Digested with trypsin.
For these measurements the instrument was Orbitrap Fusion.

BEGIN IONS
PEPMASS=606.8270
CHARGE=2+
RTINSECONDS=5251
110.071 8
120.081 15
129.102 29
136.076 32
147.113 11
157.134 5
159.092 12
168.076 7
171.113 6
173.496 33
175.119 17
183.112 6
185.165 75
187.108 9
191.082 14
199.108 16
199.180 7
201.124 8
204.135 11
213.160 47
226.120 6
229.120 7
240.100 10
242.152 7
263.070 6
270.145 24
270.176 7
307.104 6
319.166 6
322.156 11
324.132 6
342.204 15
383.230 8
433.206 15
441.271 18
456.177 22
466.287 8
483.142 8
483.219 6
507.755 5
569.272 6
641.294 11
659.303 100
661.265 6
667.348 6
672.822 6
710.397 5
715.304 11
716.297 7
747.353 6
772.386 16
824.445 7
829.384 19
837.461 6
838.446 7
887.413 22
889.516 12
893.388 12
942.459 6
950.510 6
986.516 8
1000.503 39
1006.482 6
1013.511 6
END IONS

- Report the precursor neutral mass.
  (m/z − 1.00728) × 2 = 1211.639 Da.

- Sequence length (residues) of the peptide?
  Residue count: 12.

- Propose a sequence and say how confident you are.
  VIIDIPEGGN(deam)GK
Confidence: good, 95%
Alternatives: n/a

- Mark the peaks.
  147.113 [y1] | 204.135 [y2] | 319.166 [y3] | 433.206 [y5] | 659.303 [y7] | 772.386 [y8] | 887.413 [y9] | 1000.503 [y10] | 213.160 [b2] | 441.271 [b4] | 129.102 [y1-H2O] | 187.108 [y2-NH3] | 641.294 [y7-H2O] | 185.165 [a2] | 201.124 [internal ID-CO] | 229.120 [internal ID] | 342.204 [internal IID] | 456.177 [internal PEGGN(deam)]

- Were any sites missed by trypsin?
  No missed cleavages.

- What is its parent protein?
  SH3 domain-containing protein 19 (SH3D19, Q5HYK7), residues 551 to 562.

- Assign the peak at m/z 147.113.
  m/z 147.113 is identified as y1, representing the last residue (K), charge 1+.

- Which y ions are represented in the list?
  y1, y2, y3, y5, y7, y8, y9 and y10.